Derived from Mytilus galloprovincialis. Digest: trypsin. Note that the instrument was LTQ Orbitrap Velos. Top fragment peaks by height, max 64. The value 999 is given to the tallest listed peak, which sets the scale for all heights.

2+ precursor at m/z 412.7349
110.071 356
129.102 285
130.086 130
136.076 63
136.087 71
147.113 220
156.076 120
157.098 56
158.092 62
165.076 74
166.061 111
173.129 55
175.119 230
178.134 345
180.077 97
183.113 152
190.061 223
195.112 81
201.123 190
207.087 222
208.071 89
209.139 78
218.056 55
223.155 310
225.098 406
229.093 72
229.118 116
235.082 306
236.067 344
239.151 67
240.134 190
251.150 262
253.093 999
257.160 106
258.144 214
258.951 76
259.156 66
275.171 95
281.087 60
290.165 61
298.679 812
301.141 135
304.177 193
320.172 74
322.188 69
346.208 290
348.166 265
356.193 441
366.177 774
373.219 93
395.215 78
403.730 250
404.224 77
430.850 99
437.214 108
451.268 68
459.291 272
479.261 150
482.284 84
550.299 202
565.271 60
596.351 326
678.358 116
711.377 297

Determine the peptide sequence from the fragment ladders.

The precursor at m/z 412.7349 with charge 2+ has a neutral mass of 823.455 Da.

y series read C-terminus first; origin at water plus a proton (19.018):
y1 147.113: +128.095 = K
y2 275.171: +128.058 = Q
y3 346.208: +71.037 = A
y4 459.291: +113.083 = L/I
y5 596.351: +137.060 = H
y6 711.377: +115.026 = D
End of the y ladder to MH+: 113.09 = L/I

b-ion series, N-terminus onward, starting at 1.007 (a proton):
b2 229.118: +228.111 = tentatively D + L/I, or E + V, or M + P, order unknown
b3 366.177: +137.059 = H
b4 479.261: +113.084 = L/I
b5 550.299: +71.038 = A
b6 678.358: +128.059 = Q
MH+ less water exceeds the last b ion by 128.09, corresponding to K

The spectrum matches LDHLAQK, whose calculated mass is 823.455 Da. These steps cannot tell L from I.

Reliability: almost certain
Peak identities: 147.113 is y1, 275.171 is y2, 346.208 is y3, 459.291 is y4, 596.351 is y5, 298.679 is y5^2, 711.377 is y6, 356.193 is y6^2, 229.118 is b2, 366.177 is b3, 479.261 is b4, 240.134 is b4^2, 550.299 is b5, 678.358 is b6, 129.102 is y1-18, 130.086 is y1-17, 257.160 is y2-18, 258.144 is y2-17, 290.165 is y5-17^2, 348.166 is b3-18, 201.123 is a2, 451.268 is a4, 403.730 is precursor-18^2, 404.224 is precursor-17^2, 223.155 is internal HL-28, 225.098 is internal DH-28, 251.150 is internal HL, 253.093 is internal DH, 322.188 is internal HLA, 437.214 is internal DHLA, 110.071 is immonium H